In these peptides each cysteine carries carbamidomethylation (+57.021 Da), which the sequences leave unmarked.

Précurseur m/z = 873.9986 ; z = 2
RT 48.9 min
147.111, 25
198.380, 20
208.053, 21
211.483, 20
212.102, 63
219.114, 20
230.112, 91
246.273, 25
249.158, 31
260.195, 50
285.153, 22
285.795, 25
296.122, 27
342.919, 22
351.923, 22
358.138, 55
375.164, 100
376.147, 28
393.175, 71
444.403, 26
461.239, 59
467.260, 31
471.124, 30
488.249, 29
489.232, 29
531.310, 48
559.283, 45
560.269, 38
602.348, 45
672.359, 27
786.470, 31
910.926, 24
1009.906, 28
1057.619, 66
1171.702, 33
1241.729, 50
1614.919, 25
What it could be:
- QTYIALGTLLAAAAELK (near certain)
Modified residues: none | Molecular formula: C80H135N19O24 | Calculated mass: 1745.9927 Da | Precursor mass error: -5.8 ppm | Share of listed intensity explained: 59% | Cleavages seen: 9 of 16 | From protein: Nitroreductase (Fjoh_4887, A5FA80) | Residues: 135-151 | Species: Flavobacterium johnsoniae | Precursor neutral mass: 1745.983 Da | Order taken from the database: Q1-T2, A5-L6, G7-L9, L10-A11, A13-E15
Peak labels: y1 at 147.111; y2 at 260.195; y5 at 531.310; y6 at 602.348; y8 at 786.470; y11 at 1057.619; y13 at 1241.729; b2 at 230.112; b3 at 393.175; b2-18 at 212.102; b3-18 at 375.164; b3-17 at 376.147; b4-18 at 488.249; b4-17 at 489.232; b5-18 at 559.283; b5-17 at 560.269; int(AAAA) at 285.153

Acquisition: Organism(s): Flavobacterium johnsoniae UW101. Sample details: strain: UW101; material: soluble fraction; extract: SDS-PAGE gel bands, trypsin digest. Proteolysis was carried out with trypsin. Run on Orbitrap Fusion Lumos.